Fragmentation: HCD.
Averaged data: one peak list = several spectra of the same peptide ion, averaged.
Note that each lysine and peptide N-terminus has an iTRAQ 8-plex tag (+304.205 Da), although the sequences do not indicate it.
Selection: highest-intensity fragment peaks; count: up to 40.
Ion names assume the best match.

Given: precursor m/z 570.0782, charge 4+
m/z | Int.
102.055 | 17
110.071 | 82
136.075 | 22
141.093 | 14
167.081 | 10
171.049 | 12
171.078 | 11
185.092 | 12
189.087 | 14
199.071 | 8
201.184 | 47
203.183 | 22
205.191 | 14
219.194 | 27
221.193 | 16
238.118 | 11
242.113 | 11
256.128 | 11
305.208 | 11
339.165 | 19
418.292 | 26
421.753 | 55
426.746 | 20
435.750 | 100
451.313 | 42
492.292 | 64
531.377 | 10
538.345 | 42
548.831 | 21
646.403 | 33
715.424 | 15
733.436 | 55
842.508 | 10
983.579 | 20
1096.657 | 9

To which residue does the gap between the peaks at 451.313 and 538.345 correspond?
A difference of 87.032 is observed; it matches serine (S), residue mass 87.032.

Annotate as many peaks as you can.
451.313 is y1; 538.345 is y2; 418.292 is b1; 531.377 is b2; 646.403 is b3; 733.436 is b4; 435.750 is b5^2+; 983.579 is b6; 492.292 is b6^2+; 1096.657 is b7; 548.831 is b7^2+; 715.424 is b4-H2O; 426.746 is b5-H2O^2+; 167.081 is int. PS-H2O; 185.092 is int. PS; 238.118 is int. PSA-H2O; 256.128 is int. PSA; 102.055 is E immonium; 110.071 is H immonium; 305.208 is cleaved tag

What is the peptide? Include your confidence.
LLDSHLIPSATASESK
Chance of being right: 0.99

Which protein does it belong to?
14-3-3-like protein G-BOX factor 14 kappa (GRF8, P48348), residues 109 to 124.

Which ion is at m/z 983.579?
m/z 983.579 represents b6, namely the first 6 residues (LLDSHL), charge 1+.